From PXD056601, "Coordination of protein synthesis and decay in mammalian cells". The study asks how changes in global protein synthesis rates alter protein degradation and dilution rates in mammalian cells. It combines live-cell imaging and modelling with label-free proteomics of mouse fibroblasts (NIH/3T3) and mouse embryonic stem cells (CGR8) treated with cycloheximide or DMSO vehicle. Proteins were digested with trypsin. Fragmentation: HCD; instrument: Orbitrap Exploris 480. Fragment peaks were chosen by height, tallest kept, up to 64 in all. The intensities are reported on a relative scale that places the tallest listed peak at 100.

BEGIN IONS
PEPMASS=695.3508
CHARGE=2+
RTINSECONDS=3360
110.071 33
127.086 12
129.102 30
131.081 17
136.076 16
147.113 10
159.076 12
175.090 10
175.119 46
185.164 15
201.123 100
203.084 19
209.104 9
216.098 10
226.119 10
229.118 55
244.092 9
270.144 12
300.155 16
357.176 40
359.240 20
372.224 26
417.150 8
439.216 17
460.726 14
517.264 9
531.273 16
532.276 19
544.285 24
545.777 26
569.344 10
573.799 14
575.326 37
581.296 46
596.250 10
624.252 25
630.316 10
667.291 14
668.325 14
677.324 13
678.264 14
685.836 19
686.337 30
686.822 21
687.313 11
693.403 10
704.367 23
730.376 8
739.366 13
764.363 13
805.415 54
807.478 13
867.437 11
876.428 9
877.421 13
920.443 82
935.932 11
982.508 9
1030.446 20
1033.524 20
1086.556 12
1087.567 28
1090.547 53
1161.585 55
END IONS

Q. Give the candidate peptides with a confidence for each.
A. DIAGLDTEGSKQR
Assignment confidence: 0.99

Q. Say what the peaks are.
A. 175.119: y1, 575.326: y5, 704.367: y6, 805.415: y7, 920.443: y8, 460.726: y8++, 1033.524: y9, 517.264: y9++, 1090.547: y10, 545.777: y10++, 1161.585: y11, 581.296: y11++, 229.118: b2, 300.155: b3, 357.176: b4, 686.337: b7, 668.325: b7-H2O, 201.123: a2

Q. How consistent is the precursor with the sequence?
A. That is an error of -1.8 ppm, since the calculated m/z is 695.3521.

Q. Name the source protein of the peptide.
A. C-Jun-amino-terminal kinase-interacting protein 4 (Spag9, Q58A65), residues 715 to 727.

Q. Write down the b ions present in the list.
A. b2, b3, b4 and b7.

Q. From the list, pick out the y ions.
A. y1, y5, y6, y7, y8, y9, y10 and y11.